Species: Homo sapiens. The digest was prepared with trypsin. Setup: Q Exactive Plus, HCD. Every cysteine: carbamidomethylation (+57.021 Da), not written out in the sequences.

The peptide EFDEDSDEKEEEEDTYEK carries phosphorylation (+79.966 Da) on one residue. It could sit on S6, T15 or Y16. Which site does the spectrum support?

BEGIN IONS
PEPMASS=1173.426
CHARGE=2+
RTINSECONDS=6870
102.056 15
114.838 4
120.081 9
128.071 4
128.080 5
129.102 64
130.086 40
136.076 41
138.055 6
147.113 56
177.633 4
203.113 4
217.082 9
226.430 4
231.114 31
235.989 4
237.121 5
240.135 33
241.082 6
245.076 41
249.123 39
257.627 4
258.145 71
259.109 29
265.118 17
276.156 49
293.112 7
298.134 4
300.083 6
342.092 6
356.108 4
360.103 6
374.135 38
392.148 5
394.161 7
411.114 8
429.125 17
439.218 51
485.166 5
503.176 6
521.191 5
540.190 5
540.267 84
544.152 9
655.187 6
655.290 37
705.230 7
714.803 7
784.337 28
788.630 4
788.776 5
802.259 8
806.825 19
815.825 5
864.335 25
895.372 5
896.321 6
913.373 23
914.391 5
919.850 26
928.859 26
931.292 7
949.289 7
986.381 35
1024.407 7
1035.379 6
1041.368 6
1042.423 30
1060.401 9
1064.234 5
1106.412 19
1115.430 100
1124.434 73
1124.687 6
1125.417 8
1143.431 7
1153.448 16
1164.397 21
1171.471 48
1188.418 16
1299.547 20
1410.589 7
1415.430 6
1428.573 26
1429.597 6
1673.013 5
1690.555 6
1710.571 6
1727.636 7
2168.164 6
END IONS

y4 at 540.267, y5 at 655.290 and y9 at 1171.471 can be matched with the modification on S6, but not with it on T15. Evidence: y3 at 439.218, y4 at 540.267 and y9 at 1171.471. Fits S6. Does not fit Y16. The peptide is EFDEDS[+79.9663]DEKEEEEDTYEK, with the modification on S6.

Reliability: confident, 99%
Annotation:
540.267  y4
1124.434  precursor-H3PO4^2+
258.145  y2-H2O
129.102  y1-H2O
147.113  y1
439.218  y3
276.156  y2
1171.471  y9
136.076  Y immonium
245.076  DE internal
130.086  y1-NH3
249.123  a2
374.135  b3-H2O
655.290  y5
986.381  y16-H3PO4^2+
1042.423  y8
259.109  b2-H2O
784.337  y6
928.859  y15-H3PO4^2+
1428.573  y11
864.335  y14-H3PO4^2+
913.373  y7
1164.397  precursor-H2O^2+
1299.547  y10
806.825  y13-H3PO4^2+
265.118  TY internal
1153.448  y9-H2O
102.056  a1
120.081  F immonium
217.082  DT internal
714.803  y11^2+
1024.407  y8-H2O
1410.589  y11-H2O
705.230  b6-H3PO4
394.161  TYE internal
293.112  YE internal
949.289  b8-H3PO4
1035.379  y16^2+
1415.430  b11-H2O
503.176  b4-H2O
342.092  DED-H2O internal
360.103  DED internal
895.372  y7-H2O
392.148  b3
237.121  TY-CO internal
521.191  b4